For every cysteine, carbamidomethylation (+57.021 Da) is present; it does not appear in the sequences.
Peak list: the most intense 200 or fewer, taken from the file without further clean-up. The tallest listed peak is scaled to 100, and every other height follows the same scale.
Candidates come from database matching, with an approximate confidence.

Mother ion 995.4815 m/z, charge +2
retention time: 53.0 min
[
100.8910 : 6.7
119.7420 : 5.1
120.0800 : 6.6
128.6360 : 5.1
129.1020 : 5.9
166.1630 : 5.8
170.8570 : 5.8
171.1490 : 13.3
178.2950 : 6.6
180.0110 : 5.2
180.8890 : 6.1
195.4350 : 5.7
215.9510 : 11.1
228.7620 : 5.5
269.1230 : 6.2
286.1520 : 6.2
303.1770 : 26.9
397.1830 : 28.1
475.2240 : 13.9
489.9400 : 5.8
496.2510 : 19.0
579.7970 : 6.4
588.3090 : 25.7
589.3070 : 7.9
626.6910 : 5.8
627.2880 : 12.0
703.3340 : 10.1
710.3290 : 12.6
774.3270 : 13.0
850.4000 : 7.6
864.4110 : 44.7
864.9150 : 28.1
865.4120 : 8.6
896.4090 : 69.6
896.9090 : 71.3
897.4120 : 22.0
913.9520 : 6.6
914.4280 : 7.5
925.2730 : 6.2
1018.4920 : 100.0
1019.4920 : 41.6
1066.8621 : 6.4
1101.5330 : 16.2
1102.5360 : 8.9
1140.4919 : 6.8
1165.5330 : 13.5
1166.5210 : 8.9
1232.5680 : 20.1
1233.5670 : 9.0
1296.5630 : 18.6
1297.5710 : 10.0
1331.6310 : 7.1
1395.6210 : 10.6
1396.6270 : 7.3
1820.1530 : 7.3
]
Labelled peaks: 303.1770: y3+ | 475.2240: y5+ | 588.3090: y6+ | 703.3340: y7+ | 850.4000: y8+ | 1018.4920: y10+ | 1165.5330: y11+ | 1296.5630: y12+ | 1395.6210: y13+ | 896.4090: y18++ | 286.1520: y3-NH3+ | 1101.5330: y11-CH4SO+ | 1232.5680: y12-CH4SO+ | 1331.6310: y13-CH4SO+ | 864.4110: y18-CH4SO++ | 171.1490: a2+ | 269.1230: internal PGGG | 397.1830: internal PGGGQ | 496.2510: internal PGGGQV | 120.0800: imm F | 589.3070: y6+ 13C | 864.9150: y18-CH4SO++ 13C | 865.4120: y18-CH4SO++ 13C2 | 896.9090: y18++ 13C | 897.4120: y18++ 13C2 | 1019.4920: y10+ 13C | 1102.5360: y11-CH4SO+ 13C | 1233.5670: y12-CH4SO+ 13C | 1297.5710: y12+ 13C | 1396.6270: y13+ 13C
Ranking:
- VVPGGGQVMM(+15.99)PAFDIGDAGR (95%)
Molecular formula: C85H136N24O27S2; Calculated monoisotopic mass: 1988.9448 Da; Precursor mass error: +1.8 ppm; Matched intensity: 79%; Backbone bonds with an ion: 10 of 19; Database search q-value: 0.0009; From protein: Putative glyoxylase CFP32 (cfp32, P9WIR3); Position in protein: 93-112; Organism: Mycobacterium tuberculosis; Residues whose order the peaks leave open: P3-Q7, P11-A12, G16-D17, A18-R20

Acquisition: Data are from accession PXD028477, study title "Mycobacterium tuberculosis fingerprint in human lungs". Species in the dataset: Homo sapiens and Mycobacterium tuberculosis H37Rv. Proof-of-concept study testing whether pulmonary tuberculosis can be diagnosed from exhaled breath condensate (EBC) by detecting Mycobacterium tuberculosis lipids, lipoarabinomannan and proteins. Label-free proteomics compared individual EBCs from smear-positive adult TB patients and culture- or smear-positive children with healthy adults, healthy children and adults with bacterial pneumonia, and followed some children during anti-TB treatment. Digested with trypsin. The peptides were measured on Q Exactive HF-X.